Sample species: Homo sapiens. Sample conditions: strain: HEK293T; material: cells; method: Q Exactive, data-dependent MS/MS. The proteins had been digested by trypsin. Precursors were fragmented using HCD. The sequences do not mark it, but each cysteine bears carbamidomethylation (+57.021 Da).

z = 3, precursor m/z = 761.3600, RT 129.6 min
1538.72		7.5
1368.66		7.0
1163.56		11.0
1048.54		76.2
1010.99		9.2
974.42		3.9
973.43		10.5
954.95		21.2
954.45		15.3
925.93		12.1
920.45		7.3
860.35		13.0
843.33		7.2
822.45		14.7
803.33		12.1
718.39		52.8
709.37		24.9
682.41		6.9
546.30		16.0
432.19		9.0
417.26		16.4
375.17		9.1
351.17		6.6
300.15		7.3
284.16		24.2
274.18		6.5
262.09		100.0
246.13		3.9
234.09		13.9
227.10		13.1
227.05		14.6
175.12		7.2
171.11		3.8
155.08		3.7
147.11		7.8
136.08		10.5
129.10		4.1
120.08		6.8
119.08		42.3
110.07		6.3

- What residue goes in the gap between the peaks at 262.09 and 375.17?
  With a residue mass of 113.08, leucine or isoleucine (L/I) matches the gap of 113.08.

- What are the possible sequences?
  TCIGPSQGNGFDPELYEGGRK
Estimated probability: 0.90

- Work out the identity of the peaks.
  147.11  y1 +K
417.26  y4 +GGR
546.30  y5 +E
709.37  y6 +Y
822.45  y7 +L
1048.54  y9 +PE
1163.56  y10 +D
1538.72  y14
925.93  y17++ +PSQ
954.45  y18++ +G
1010.99  y19++ +I
262.09  b2 +TC
375.17  b3 +I
432.19  b4 +G
129.10  y1-H2O
234.09  a2
155.08  int GP
171.11  int IG
227.10  int PE
120.08  imm(F)
136.08  imm(Y)
954.95  y18++ 13C

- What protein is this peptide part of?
  ATP-dependent DNA helicase Q5 (RECQL5, O94762), residues 456 to 476.

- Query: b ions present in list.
  b2, b3 and b4.

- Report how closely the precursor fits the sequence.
  The computed m/z is 761.3551; the error is therefore +6.5 ppm.

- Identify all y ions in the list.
  y1, y4, y5, y6, y7, y9, y10, y14, y17, y18 and y19.